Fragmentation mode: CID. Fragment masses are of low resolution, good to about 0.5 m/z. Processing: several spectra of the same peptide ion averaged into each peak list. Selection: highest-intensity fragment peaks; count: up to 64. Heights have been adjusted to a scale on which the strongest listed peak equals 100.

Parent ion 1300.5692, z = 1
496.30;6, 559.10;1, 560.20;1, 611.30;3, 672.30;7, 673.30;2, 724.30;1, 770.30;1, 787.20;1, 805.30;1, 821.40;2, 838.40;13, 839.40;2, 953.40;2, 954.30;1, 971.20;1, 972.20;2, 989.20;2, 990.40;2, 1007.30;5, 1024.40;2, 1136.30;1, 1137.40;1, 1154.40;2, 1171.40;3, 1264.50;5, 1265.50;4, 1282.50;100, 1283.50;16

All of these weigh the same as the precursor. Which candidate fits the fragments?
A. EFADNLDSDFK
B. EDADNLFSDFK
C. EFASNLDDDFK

Answer: A
A count of matched b and y ions gives 10 for A, 5 for B and 5 for C.

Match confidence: confident, 99%
Ions assigned: y5 = 611.30; b6-H2O = 672.30; b6-H2O M+1 = 673.30; y7 = 838.40; y7 M+1 = 839.40; y8 = 953.40; y8 M+1 = 954.30; b9 = 1007.30; y9 = 1024.40; y10 = 1171.40; prec-H2O = 1282.50